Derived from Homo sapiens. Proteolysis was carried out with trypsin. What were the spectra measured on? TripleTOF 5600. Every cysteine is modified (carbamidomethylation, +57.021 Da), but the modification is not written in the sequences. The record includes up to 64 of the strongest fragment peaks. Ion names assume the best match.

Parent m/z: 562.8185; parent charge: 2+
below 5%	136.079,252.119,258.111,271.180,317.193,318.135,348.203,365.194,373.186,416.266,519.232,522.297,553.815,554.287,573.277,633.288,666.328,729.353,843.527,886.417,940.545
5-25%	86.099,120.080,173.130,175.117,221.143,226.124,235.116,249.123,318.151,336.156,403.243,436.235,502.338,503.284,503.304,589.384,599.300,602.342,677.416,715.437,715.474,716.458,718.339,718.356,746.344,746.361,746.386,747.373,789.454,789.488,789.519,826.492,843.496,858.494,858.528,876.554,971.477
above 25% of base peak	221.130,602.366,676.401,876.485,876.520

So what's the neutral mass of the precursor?
A neutral mass of 1123.622 Da follows from (m/z − 1.00728) × 2.

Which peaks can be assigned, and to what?
86.099 [imm. L/I] | 120.080 [imm. F] | 175.117 [y1] | 221.130 [a2] | 249.123 [b2] | 271.180 [y2-NH3] | 318.151 [b3-H2O] | 336.156 [b3] | 502.338 [y4] | 503.284 [y9-H2O^2+] | 553.815 [p-H2O^2+] | 676.401 [y6] | 789.488 [y7] | 858.494 [y8-H2O] | 876.520 [y8]

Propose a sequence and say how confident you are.
TFSLSSTLLR
ID confidence: 0.99

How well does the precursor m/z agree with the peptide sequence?
By calculation the m/z is 562.8191, which means an error of -1.1 ppm.